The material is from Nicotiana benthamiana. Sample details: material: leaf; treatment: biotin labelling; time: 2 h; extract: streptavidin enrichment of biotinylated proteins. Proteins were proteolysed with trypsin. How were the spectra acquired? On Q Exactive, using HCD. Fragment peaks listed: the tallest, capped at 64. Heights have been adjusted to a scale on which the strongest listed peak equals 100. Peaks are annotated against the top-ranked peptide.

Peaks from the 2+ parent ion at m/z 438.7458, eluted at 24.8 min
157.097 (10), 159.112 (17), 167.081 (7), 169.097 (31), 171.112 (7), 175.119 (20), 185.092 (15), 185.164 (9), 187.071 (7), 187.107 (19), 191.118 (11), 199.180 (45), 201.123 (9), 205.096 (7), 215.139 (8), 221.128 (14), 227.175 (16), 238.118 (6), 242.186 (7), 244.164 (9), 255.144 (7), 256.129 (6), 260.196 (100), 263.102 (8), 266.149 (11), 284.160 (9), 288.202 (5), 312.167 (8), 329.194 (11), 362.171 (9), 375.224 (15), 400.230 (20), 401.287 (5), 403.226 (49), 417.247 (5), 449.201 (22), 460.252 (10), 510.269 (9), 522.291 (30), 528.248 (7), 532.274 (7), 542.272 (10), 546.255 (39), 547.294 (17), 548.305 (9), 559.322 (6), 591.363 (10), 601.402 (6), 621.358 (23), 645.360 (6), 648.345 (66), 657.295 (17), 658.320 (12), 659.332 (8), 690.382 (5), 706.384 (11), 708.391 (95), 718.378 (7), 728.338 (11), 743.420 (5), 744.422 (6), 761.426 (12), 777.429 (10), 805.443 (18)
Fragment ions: 260.196 y2; 375.224 y3; 522.291 y4; 621.358 y5; 708.391 y6; 805.443 y7; 403.226 y7²⁺; 169.097 b2; 256.129 b3; 242.186 y2-H2O; 690.382 y6-H2O; 238.118 b3-H2O; 266.149 int. PSV-H2O; 284.160 int. PSV; 362.171 int. VFD; 449.201 int. SVFD; 546.255 int. PSVFD
Match: APSVFDIK
Match confidence: 0.99
Modified residues: none | Precursor error: +2.0 ppm | Bonds covered: 6 of 7 | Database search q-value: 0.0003 | Order not fixed by the main ion series: I7-K8